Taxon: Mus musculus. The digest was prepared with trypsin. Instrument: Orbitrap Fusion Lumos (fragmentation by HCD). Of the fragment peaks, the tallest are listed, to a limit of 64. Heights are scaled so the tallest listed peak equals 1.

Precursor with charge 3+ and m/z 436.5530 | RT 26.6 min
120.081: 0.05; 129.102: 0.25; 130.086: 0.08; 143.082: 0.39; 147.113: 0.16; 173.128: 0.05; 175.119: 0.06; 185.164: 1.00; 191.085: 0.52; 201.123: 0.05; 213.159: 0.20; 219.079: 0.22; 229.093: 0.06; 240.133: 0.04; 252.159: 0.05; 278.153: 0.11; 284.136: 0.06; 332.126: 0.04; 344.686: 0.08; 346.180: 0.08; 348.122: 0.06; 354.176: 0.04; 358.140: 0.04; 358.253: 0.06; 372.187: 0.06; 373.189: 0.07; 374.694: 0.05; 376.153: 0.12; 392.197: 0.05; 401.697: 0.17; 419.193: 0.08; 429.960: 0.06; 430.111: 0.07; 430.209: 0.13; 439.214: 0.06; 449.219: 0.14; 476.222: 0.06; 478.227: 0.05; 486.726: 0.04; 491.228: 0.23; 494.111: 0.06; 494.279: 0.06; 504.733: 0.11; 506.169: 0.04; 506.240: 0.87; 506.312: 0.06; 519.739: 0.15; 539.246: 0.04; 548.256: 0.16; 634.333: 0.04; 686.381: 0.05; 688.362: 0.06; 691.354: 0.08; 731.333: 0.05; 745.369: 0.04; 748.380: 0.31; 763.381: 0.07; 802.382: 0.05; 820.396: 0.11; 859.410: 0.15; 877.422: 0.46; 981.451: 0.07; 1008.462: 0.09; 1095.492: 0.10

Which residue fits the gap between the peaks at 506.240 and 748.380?
A gap of 242.140 fits lysine (K) with a diglycine remnant of ubiquitin, residue mass 242.138.

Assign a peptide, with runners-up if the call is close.
VISMEK[GG]GGNMK 99%

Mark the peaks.
* 185.16 = a2
* 506.24 = y5
* 191.09 = internal SM-CO
* 877.42 = y7
* 748.38 = y6
* 129.10 = y1-H2O
* 219.08 = internal SM
* 213.16 = b2
* 548.26 = y9++
* 147.11 = y1
* 859.41 = y7-H2O
* 449.22 = y4
* 430.21 = y7-H2O++
* 504.73 = y8++
* 278.15 = y2
* 1095.49 = y9
* 1008.46 = y8
* 130.09 = y1-NH3
* 229.09 = internal GGN
* 439.21 = y7++
* 372.19 = internal EK[GG]
* 348.12 = internal SME
* 201.12 = internal IS
* 173.13 = internal IS-CO
* 392.20 = y3
* 374.69 = y6++
* 539.25 = y9-H2O++
* 354.18 = internal EK[GG]-H2O

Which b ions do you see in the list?
b2.

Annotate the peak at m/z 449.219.
The ion at m/z 449.219 is y4, corresponding to the last 4 residues (GNMK), charge 1+.

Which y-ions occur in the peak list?
y1, y2, y3, y4, y5, y6, y7, y8 and y9.

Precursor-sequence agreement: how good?
Referenced to the computed m/z of 436.5531, the error is -0.1 ppm.